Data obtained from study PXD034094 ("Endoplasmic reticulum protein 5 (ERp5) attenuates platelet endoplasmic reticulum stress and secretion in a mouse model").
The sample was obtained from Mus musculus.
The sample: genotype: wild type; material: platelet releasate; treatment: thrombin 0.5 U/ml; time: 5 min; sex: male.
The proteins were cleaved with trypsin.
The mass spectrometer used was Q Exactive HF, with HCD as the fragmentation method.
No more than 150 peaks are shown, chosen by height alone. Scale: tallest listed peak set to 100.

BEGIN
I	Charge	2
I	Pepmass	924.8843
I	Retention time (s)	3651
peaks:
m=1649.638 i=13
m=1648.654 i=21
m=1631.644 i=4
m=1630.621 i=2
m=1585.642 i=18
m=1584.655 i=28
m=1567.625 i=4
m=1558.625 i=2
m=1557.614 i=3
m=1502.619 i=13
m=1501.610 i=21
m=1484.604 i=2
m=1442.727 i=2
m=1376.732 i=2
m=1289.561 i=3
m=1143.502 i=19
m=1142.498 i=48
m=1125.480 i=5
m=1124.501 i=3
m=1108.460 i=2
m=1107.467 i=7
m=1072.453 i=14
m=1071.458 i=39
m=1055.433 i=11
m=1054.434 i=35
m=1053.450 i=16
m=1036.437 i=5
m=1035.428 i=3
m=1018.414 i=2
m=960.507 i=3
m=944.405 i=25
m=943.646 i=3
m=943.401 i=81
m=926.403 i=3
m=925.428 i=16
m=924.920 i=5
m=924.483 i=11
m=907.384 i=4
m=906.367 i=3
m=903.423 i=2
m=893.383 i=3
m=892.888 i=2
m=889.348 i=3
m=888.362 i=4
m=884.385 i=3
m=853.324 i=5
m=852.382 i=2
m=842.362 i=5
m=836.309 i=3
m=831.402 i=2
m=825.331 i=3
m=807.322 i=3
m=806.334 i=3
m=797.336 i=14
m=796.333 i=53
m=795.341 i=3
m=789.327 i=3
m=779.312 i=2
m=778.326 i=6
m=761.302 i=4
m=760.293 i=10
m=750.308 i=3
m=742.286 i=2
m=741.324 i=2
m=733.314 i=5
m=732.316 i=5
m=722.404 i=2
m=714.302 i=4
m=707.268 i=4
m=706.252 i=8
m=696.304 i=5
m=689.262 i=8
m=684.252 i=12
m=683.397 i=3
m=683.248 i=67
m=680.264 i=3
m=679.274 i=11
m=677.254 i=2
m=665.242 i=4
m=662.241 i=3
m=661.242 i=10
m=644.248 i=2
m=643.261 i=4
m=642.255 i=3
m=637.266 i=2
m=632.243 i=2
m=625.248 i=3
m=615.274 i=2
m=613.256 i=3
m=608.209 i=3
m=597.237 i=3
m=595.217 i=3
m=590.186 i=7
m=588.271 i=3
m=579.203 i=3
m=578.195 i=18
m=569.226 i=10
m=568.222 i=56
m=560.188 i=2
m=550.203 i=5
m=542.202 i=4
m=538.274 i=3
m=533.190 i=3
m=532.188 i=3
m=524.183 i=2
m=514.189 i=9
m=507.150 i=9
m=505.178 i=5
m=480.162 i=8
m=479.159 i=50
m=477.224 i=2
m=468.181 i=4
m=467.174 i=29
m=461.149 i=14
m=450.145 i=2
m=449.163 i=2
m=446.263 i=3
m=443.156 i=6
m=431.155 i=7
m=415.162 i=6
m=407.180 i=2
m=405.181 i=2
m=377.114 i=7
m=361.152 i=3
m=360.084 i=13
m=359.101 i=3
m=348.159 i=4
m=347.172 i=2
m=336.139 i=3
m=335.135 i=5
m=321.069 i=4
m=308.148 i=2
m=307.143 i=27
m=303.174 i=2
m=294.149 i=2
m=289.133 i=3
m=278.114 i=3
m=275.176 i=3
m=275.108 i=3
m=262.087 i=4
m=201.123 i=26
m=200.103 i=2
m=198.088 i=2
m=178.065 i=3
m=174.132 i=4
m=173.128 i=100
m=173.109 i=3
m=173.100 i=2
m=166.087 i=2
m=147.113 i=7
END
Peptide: TVM[Oxidation]DD[Dehydrated]FAQFLDTC[Carbamidomethyl]C[Carbamidomethyl]K [50%]; else TVM[Oxidation]D[Dehydrated]DFAQFLDTC[Carbamidomethyl]C[Carbamidomethyl]K [40%]
The site of the modification is ambiguous.
Source protein: Albumin (Alb, P07724); Taxon: Mus musculus; Precursor neutral mass: 1847.754 Da
Fragment assignments for the first candidate:
y1 147.113
y2 307.143
y3 467.174
y4 568.222
y5 683.248
y6 796.333
y7 943.401
y8 1071.458
y9 1142.498
y10 1289.561
y12 1501.610
y13 1648.654
b2 201.123
b3 348.159
b6 707.268
b8 906.367
y2-H2O 289.133
y3-H2O 449.163
y3-NH3 450.145
y5-H2O 665.242
y6-H2O 778.326
y6-NH3 779.312
y8-NH3 1054.434
y9-NH3 1125.480
y13-CH4SO 1584.655
y13-H2O 1630.621
b6-H2O 689.262
b7-H2O 760.293
b8-CH4SO 842.362
b8-H2O 888.362
b8-NH3 889.348
b9-H2O 1035.428
a2 173.128
a6 679.274
p-CH4SO 2+ 892.888
internal AQ 200.103
internal TC[Carbamidomethyl] 262.087
internal C[Carbamidomethyl]C[Carbamidomethyl] 321.069
internal FAQ 347.172
internal DTC[Carbamidomethyl]-H2O 359.101
internal M[Oxidation]DD[Dehydrated] 360.084
internal DTC[Carbamidomethyl] 377.114
internal DD[Dehydrated]FA 431.155
internal M[Oxidation]DD[Dehydrated]F 507.150
a2 isotope 174.132
y2 isotope 308.148
y3 isotope 468.181
y4 isotope 569.226
y5 isotope 684.252
b7-H2O isotope 761.302
y6 isotope 797.336
p-CH4SO 2+ isotope 893.383
y7 isotope 944.405
y8-NH3 isotope 1055.433
y8 isotope 1072.453
y9 isotope 1143.502
y12 isotope 1502.619